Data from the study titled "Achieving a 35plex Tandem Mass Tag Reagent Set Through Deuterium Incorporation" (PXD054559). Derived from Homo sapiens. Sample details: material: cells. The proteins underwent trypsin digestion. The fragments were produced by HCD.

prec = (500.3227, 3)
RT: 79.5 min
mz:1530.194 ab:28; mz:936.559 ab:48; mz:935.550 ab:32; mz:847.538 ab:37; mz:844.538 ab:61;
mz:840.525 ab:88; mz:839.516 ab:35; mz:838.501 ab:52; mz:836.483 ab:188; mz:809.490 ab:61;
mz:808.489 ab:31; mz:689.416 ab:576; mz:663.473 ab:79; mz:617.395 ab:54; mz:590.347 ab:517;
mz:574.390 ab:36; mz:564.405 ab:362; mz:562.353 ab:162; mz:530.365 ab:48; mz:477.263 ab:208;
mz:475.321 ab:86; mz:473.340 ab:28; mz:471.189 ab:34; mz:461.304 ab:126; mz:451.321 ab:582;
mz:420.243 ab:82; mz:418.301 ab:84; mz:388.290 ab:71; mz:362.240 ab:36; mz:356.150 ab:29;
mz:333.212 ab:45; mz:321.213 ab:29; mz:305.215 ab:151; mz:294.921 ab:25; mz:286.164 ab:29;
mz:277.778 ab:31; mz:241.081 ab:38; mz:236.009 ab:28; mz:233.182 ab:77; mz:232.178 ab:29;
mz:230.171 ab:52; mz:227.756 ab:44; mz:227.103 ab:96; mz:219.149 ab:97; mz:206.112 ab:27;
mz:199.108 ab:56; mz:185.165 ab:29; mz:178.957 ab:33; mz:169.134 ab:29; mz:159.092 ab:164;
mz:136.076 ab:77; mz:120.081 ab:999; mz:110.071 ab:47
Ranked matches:
1. (tmtpro)-DGIVFVLK(tmtpro) - 99%
Modifications: a TMTpro tag on the N-terminus and a TMTpro tag on K8
Elemental formula: C59[13C]14H121N11[15N]4O17
Calculated mass: 1497.9416 Da
Precursor mass error: +3.1 ppm
Protein match: Vang-like protein 1 (VANGL1, Q8TAA9)
Position in protein: 477-484
Species: Homo sapiens
Observed mass: 1497.946 Da
Marked peaks:
- 451.321: y1
- 564.405: y2
- 663.473: y3
- 420.243: b1
- 477.263: b2
- 590.347: b3
- 689.416: b4
- 836.483: b5
- 935.550: b6
- 562.353: a3
- 808.489: a5
- 120.081: immonium F
- 305.215: tag ion